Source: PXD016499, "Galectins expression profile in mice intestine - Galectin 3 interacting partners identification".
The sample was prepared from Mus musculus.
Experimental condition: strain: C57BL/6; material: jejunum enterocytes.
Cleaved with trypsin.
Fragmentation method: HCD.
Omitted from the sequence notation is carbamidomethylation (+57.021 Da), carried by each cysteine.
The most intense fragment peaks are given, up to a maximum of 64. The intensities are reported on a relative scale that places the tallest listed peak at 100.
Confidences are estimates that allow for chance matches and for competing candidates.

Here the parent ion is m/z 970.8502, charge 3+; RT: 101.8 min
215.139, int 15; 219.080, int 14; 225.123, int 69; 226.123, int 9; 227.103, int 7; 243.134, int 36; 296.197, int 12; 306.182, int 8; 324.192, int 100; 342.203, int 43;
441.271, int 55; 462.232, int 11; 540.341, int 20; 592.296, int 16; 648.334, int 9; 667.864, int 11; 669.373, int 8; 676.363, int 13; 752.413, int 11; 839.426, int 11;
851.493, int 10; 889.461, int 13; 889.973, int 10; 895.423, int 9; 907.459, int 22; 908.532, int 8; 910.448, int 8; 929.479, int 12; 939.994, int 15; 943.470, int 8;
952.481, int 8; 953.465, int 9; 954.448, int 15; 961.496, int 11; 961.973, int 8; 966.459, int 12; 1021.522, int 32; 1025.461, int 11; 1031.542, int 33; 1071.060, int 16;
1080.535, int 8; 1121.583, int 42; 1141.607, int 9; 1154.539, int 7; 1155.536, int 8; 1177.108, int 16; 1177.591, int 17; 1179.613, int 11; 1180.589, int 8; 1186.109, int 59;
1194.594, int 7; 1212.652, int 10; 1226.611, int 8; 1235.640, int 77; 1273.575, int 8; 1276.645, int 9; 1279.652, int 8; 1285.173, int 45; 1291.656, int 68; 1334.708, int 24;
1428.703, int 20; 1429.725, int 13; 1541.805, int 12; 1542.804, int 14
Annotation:
592.296  y5+
1031.542  y9+
1194.594  y10+ +Y
1291.656  y11+ +P
1428.703  y12+ +H
1541.805  y13+ +L
889.461  y15++ +HV
939.994  y16++ +T
1021.522  y17++ +Y
1071.060  y18++ +V
1121.583  y19++ +T
1186.109  y20++ +E
1235.640  y21++ +V
1285.173  y22++ +V
1334.708  y23++ +V
243.134  b2+ +(ac)-IS
342.203  b3+ +V
441.271  b4+ +V
540.341  b5+ +V
1177.591  y10-NH3+
1177.108  y20-H2O++
1276.645  y22-NH3++
225.123  b2-H2O+
324.192  b3-H2O+
752.413  b7-H2O+
851.493  b8-H2O+
676.363  b12-H2O++
215.139  a2+
1542.804  y13+ isotope
Proposed peptide: (ac)-ISVVVETVYTHVLHPYPTQITQSEK - fairly high, 85% / something else - very low, 15%
Modifications: acetylation on the N-terminus
Theoretical neutral mass: 2909.5175 Da
Error: +3.9 ppm
Share of listed intensity explained: 72%
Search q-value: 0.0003
Protein: Dolichyl-diphosphooligosaccharide--protein glycosyltransferase subunit 1 (Rpn1, Q91YQ5)
Species: Mus musculus
Order not shown by the fragments: I1-S2, H11-V12, P17-I20, T21-K25